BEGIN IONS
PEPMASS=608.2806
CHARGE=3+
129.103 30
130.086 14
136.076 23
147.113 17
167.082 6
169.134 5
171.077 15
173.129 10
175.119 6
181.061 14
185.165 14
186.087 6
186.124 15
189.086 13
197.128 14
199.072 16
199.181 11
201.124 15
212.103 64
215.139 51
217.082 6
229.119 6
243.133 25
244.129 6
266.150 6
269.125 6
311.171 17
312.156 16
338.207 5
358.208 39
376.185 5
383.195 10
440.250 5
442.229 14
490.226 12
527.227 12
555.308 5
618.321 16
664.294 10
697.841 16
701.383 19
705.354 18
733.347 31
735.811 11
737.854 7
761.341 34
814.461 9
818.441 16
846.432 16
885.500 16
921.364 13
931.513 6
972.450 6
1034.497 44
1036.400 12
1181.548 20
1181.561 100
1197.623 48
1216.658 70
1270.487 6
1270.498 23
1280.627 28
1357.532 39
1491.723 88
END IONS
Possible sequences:
#1 ESDPNVFGMIDKNNDK | 99%
Monoisotopic mass: 1821.8203 Da; Precursor mass error: -0.2 ppm; Share of listed intensity explained: 38%; Taxon: Nematostella vectensis; Residues the ladder does not order: E1-S2, G8-M9, N14-D15
Annotated peaks: y1-H2O 129.103, y1-NH3 130.086, y1 147.113, a2 189.086, b2-H2O 199.072, b2 217.082, y2-H2O 244.129, int PNV 311.171, y3 376.185, y4 490.226, y5 618.321, y12++ 697.841, y6 733.347, y13-NH3++ 737.854, y7 846.432, y9 1034.497, y10 1181.561, y11 1280.627, y13 1491.723

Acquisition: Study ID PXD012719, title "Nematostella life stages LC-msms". Taxon: Nematostella vectensis. Protein digestion was performed with trypsin. Run on Q Exactive. Multiply charged fragments may be listed at their singly charged m/z, since the data were charge-deconvoluted.